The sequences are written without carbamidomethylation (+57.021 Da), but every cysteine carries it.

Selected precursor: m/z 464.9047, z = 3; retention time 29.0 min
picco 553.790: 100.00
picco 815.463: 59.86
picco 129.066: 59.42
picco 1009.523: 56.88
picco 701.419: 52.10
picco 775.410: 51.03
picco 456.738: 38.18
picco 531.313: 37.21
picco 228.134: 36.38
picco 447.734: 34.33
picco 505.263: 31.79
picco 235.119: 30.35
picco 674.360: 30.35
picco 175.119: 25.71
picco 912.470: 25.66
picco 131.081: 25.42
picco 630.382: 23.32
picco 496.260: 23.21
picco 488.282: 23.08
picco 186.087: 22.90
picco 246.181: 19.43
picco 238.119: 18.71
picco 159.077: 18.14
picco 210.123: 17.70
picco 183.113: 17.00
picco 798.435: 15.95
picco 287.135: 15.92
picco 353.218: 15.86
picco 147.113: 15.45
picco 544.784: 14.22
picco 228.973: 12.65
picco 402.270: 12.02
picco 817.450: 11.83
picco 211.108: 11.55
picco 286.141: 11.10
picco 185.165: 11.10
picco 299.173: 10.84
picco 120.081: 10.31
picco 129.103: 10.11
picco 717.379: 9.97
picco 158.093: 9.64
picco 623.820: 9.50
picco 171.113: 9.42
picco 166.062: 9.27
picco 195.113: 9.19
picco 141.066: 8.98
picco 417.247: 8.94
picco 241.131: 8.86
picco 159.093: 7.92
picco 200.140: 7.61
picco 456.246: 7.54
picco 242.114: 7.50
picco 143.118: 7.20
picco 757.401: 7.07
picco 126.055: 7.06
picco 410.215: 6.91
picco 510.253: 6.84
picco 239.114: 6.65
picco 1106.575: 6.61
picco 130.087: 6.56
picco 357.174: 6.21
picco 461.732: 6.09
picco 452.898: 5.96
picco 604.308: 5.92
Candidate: GAGTPPHTWALER - 0.99
Elemental formula: C62H93N19O18; Calculated mass: 1391.6946 Da; Error: -1.7 ppm; Observed mass: 1391.692 Da; Order taken from the database: G1-A2, L11-E12
Identified fragments:
ion	m/z
b2	129.066
internal GT-CO	131.081
internal GT-H2O	141.066
a3	158.093
internal GT	159.077
Imm-W	159.093
y1	175.119
b3	186.087
internal PP	195.113
internal PH	235.119
internal HT	239.114
b4	287.135
y3	417.247
y7-H2O²⁺	447.734
y7²⁺	456.738
y4	488.282
y8-H2O²⁺	496.260
y8²⁺	505.263
y9-H2O²⁺	544.784
y9²⁺	553.790
y10²⁺	604.308
y11-H2O²⁺	623.820
y5	674.360
y6-H2O	757.401
y6	775.410
y7	912.470
y8	1009.523
y9	1106.575

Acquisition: Proteins were proteolysed with trypsin. Which instrument and fragmentation? Orbitrap Exploris 480 and HCD.